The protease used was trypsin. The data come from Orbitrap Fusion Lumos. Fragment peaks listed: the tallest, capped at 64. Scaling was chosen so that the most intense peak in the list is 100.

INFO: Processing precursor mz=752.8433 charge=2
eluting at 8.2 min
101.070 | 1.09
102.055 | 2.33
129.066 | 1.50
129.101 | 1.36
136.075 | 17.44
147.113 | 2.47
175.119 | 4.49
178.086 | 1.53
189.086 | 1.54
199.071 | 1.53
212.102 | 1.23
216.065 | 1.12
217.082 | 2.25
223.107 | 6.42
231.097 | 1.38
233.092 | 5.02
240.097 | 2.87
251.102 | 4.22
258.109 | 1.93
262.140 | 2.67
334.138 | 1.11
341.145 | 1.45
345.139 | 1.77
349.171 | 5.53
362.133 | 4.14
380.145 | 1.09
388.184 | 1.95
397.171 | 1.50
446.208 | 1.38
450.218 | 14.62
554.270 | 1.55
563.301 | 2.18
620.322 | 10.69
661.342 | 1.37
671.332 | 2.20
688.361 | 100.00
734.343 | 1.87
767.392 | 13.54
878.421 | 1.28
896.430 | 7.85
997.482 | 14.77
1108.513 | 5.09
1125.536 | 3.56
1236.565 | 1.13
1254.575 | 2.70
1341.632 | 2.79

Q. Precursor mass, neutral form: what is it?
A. Neutral mass = 2 × (m/z − 1.00728) = 1503.672 Da.

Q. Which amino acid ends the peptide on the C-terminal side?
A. Lysine, written K.

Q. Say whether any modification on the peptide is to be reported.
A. None.

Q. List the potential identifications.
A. YSEQTEFGITSDK (0.99)

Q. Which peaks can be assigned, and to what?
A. 101.07 Imm-Q; 102.06 Imm-E; 129.10 y1-H2O+; 136.08 Imm-Y; 147.11 y1+; 189.09 int. TS; 199.07 int. SE-H2O; 217.08 int. SE; 223.11 a2+; 231.10 int. TE; 233.09 b2-H2O+; 240.10 int. EQ-H2O; 251.10 b2+; 258.11 int. EQ; 262.14 y2+; 334.14 int. EFG; 345.14 int. SEQ; 349.17 y3+; 362.13 b3-H2O+; 380.15 b3+; 450.22 y4+; 554.27 y10-H2O++; 563.30 y5+; 620.32 y6+; 767.39 y7+; 878.42 y8-H2O+; 896.43 y8+; 997.48 y9+; 1108.51 y10-NH3+; 1125.54 y10+; 1236.57 y11-H2O+; 1254.58 y11+

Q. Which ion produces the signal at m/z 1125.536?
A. Ion y10+ is the peak at m/z 1125.536: the last 10 residues (QTEFGITSDK), charge 1+.

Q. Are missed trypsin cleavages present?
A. Count: 0.